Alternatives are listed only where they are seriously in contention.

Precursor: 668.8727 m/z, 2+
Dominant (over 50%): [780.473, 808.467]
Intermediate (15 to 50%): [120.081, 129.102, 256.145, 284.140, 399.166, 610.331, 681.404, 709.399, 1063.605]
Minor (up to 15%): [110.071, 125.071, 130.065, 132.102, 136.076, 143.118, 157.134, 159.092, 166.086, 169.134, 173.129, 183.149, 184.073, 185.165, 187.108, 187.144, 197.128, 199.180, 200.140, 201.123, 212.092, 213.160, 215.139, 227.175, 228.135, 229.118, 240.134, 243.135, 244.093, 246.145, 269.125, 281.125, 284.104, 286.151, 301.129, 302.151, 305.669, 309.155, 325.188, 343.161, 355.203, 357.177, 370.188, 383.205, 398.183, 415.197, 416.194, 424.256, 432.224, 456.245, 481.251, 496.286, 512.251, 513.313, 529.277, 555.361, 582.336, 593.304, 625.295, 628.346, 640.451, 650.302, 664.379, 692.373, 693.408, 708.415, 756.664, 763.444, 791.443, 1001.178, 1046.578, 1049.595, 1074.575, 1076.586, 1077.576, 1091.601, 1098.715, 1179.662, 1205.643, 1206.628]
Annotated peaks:
  132.10 y1 +L
  246.15 y2 +N
  432.22 y3 +W
  529.28 y4 +P
  628.35 y5 +V
  286.15 b2 +RE
  383.21 b3 +P
  496.29 b4 +L
  610.33 b5 +N
  305.67 b5²⁺
  709.40 b6 +V
  355.20 b6²⁺
  808.47 b7 +V
  1091.60 b9 +PW
  1205.64 b10 +N
  228.14 y2-H2O
  229.12 y2-NH3
  415.20 y3-NH3
  512.25 y4-NH3
  269.13 b2-NH3
  593.30 b5-NH3
  692.37 b6-NH3
  791.44 b7-NH3
  1074.58 b9-NH3
  582.34 a5
  681.40 a6
  780.47 a7
  1063.61 a9
  325.19 internal PLN
  398.18 internal PWN
  424.26 internal PLNV
  159.09 immonium W
Candidate peptides:
1. REPLNVVPWNL, probability 99%
Formula: C62H97N17O16; Theoretical neutral mass: 1335.7299 Da; Precursor mass error: +0.7 ppm; Matched intensity: 57%; Bonds covered: 9 of 10; From protein: Transmembrane 4 L6 family member 4 (TM4SF4, P48230); Position in protein: 147-157; Taxon: Homo sapiens; Precursor neutral mass: 1335.731 Da

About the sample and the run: The sample comes from Homo sapiens. The sample: material: lung tumor tissue; clinical group: non-small cell lung carcinoma; extract: MHC class I immunoprecipitation (W6/32), eluted peptides. Protease: none. Data acquired on orbitrap.